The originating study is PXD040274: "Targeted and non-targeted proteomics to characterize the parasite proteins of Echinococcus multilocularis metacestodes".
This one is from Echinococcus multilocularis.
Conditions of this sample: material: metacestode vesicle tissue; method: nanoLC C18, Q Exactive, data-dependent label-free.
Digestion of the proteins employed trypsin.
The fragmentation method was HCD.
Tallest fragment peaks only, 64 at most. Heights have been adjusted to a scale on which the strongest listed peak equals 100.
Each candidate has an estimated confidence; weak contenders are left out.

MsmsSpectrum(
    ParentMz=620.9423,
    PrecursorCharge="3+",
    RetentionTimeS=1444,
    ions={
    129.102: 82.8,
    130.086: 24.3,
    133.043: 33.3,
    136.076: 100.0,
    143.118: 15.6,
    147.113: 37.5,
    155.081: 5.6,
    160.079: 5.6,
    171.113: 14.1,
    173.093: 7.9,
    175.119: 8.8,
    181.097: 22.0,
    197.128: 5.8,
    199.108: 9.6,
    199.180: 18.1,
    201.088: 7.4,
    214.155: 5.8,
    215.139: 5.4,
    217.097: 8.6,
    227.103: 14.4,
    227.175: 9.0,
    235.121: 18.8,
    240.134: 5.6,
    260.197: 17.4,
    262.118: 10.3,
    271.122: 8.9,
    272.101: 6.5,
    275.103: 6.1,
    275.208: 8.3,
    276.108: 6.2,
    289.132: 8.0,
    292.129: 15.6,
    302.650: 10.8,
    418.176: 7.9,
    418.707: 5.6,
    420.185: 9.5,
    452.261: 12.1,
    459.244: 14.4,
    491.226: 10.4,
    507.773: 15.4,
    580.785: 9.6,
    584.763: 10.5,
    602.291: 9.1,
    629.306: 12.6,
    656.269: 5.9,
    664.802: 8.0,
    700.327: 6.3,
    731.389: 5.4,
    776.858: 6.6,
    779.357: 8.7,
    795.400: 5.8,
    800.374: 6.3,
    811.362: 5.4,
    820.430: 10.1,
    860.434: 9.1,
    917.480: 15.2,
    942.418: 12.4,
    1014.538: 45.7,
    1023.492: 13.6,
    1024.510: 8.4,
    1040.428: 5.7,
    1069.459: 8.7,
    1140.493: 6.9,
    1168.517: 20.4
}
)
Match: YQQLC(cam)PEYDEMEKK
Estimated confidence: very strong, 99%
Molecular formula: C80H121N19O28S2; Calculated mass: 1859.8070 Da; Precursor mass error: -1.0 ppm; Bonds covered: 7 of 13; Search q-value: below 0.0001; Species: Echinococcus multilocularis; Measured neutral mass: 1859.805 Da; Order not shown by the fragments: Y1-Q2, L4-C5, P6-E7, D9-E12
Fragment ions:
136.076  immonium Y
129.102  y1-H2O
147.113  y1
133.043  immonium C(cam)
130.086  y1-NH3
1168.517  y9
292.129  b2
942.418  y7
584.763  y9++
420.185  b3
779.357  y6
275.208  y2
275.103  b2-NH3
656.269  y10-NH3++